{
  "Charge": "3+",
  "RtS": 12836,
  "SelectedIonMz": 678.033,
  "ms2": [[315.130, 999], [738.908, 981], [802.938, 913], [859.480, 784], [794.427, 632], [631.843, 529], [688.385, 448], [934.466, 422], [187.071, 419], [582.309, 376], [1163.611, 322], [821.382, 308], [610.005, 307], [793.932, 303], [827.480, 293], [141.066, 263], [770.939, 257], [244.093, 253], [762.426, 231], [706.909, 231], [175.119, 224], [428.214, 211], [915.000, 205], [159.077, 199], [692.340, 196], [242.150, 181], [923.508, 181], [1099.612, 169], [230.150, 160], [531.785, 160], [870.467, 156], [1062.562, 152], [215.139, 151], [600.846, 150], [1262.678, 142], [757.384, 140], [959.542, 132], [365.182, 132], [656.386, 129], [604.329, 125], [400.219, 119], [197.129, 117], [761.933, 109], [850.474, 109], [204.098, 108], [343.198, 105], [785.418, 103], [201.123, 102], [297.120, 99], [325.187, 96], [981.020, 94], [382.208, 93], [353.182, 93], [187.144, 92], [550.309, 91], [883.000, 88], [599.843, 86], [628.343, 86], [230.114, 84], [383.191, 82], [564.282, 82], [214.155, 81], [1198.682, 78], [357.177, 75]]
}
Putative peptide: ADQLQTLVTKLEQM(+15.99)LER
Estimated probability: 99%
Chemical formula: C86H150N24O30S
Share of listed intensity explained: 86%
Backbone bonds with an ion: 14 of 16
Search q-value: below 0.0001
From protein: non-specific serine/threonine protein kinase (sti, M9PI41)
Location: 809-825
Protein's organism: Drosophila melanogaster
Residues whose order the peaks leave open: M14-E16
Peak labels: 175.119 y1, 564.282 y4, 692.340 y5, 821.382 y6, 934.466 y7, 1062.562 y8, 531.785 y8^2, 1163.611 y9, 582.309 y9^2, 1262.678 y10, 631.843 y10^2, 688.385 y11^2, 738.908 y12^2, 802.938 y13^2, 859.480 y14^2, 923.508 y15^2, 981.020 y16^2, 187.071 b2, 315.130 b3, 428.214 b4, 400.219 y3-NH3, 628.343 y5-CH4SO, 757.384 y6-CH4SO, 870.467 y7-CH4SO, 1099.612 y9-CH4SO, 550.309 y9-CH4SO^2, 1198.682 y10-CH4SO, 599.843 y10-CH4SO^2, 656.386 y11-CH4SO^2, 706.909 y12-CH4SO^2, 770.939 y13-CH4SO^2, 793.932 y13-H2O^2, 794.427 y13-NH3^2, 827.480 y14-CH4SO^2, 850.474 y14-H2O^2, 915.000 y15-NH3^2, 297.120 b3-H2O, 159.077 a2, 187.144 int TL-CO, 197.129 int TL-H2O, 201.123 int VT, 214.155 int QL-CO, 215.139 int TL, 230.114 int QT, 230.150 int TK, 242.150 int QL, 244.093 int DQ, 325.187 int LQT-H2O, 343.198 int LQT, 357.177 int DQL

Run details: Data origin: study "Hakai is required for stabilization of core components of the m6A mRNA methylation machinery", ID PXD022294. Sample source (organism): Drosophila melanogaster. Recorded for this sample: strain: S2R+; material: cells; genotype: control knockdown (lacZ dsRNA). Protein digestion was performed with trypsin. Instrument: Q Exactive Plus (fragmentation by HCD).